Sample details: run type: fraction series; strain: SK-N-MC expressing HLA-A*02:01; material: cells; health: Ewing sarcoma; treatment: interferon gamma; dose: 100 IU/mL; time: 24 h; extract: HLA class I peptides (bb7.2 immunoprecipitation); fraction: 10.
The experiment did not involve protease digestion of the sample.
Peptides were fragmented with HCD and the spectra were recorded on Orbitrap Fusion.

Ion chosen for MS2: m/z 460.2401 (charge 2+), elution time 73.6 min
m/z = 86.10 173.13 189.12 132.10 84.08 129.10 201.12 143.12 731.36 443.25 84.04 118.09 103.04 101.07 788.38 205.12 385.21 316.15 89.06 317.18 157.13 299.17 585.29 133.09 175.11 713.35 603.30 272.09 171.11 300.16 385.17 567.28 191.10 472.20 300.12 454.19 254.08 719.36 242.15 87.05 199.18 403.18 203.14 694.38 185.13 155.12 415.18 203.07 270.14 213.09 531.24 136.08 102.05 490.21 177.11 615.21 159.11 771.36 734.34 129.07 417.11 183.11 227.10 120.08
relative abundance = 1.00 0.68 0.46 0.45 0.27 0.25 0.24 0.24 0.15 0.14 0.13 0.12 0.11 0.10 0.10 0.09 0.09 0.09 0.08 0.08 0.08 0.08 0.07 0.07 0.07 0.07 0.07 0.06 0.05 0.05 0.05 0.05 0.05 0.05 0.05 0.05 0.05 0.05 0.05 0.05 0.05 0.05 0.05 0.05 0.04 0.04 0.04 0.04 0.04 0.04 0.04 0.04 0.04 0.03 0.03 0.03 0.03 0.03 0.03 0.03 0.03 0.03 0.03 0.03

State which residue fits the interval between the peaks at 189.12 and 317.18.
The match is glutamine (Q): gap 128.06, residue mass 128.06.

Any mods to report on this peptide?
No, there is none to report.

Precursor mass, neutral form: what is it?
(m/z − 1.00728) × 2 = 918.466 Da.

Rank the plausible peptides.
SLDSSLQGL (confidence 0.99)

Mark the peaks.
86.10 (L/I immonium) | 173.13 (a2) | 189.12 (y2) | 132.10 (y1) | 201.12 (b2) | 731.36 (b7) | 84.04 (Q-NH3 immonium) | 101.07 (Q immonium) | 788.38 (b8) | 316.15 (b3) | 317.18 (y3) | 299.17 (y3-H2O) | 585.29 (b6-H2O) | 713.35 (b7-H2O) | 603.30 (b6) | 171.11 (y2-H2O) | 300.16 (y3-NH3) | 385.17 (b4-H2O) | 472.20 (b5-H2O) | 719.36 (y7) | 242.15 (internal LQ) | 403.18 (b4) | 203.07 (internal DS) | 490.21 (b5) | 771.36 (b8-NH3) | 183.11 (b2-H2O)

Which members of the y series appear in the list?
y1, y2, y3 and y7.